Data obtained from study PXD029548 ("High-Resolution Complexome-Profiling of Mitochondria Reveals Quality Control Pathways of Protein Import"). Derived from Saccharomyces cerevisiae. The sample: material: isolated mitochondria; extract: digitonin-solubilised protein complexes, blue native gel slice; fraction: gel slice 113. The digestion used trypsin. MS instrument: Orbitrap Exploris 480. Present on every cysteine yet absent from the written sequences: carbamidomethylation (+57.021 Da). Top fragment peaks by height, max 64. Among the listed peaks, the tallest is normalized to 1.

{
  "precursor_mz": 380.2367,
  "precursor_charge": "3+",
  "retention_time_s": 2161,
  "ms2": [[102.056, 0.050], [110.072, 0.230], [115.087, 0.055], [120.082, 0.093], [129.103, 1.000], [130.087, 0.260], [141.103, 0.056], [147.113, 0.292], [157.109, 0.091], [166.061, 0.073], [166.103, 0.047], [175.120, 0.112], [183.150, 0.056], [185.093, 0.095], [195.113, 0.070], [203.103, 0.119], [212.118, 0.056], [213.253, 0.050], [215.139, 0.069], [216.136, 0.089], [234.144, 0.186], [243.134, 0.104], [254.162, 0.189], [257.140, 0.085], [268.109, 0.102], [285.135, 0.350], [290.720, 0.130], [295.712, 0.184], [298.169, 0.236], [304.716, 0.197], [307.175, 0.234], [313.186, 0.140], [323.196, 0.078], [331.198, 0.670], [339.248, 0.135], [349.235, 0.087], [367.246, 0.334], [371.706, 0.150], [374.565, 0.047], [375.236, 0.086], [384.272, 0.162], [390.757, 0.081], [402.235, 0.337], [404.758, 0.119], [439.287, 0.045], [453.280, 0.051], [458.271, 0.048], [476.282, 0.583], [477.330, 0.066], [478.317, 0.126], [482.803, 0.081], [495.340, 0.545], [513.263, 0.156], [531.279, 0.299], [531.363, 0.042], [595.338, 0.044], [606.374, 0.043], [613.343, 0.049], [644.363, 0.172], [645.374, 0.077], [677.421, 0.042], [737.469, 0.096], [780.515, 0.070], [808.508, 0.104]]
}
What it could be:
1) RPLKLEAPSK (confidence 99%)
Precursor mass error: +1.1 ppm
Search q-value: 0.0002
Protein match: Glycine dehydrogenase (decarboxylating), mitochondrial (GCV2, P49095)
Species: Saccharomyces cerevisiae
Stretches of unproven order: R1-P2
Peak assignments: 102.056 (Imm-E), 129.103 (y1-H2O), 130.087 (y1-NH3), 147.113 (y1), 166.103 (y3++), 175.120 (b3-H2O++), 185.093 (int(PS)), 215.139 (int(LE-CO)), 216.136 (y2-H2O), 234.144 (y2), 243.134 (int(LE)), 254.162 (b2), 257.140 (y5-H2O++), 295.712 (b5-H2O++), 304.716 (b5++), 313.186 (y3-H2O), 331.198 (y3), 339.248 (a3), 349.235 (b3-H2O), 367.246 (b3), 374.565 (prec-NH3+++), 402.235 (y4), 404.758 (b7++), 453.280 (b8++), 477.330 (b4-H2O), 478.317 (b4-NH3), 495.340 (b4), 513.263 (y5-H2O), 531.279 (y5), 644.363 (y6), 737.469 (b6), 780.515 (a7), 808.508 (b7)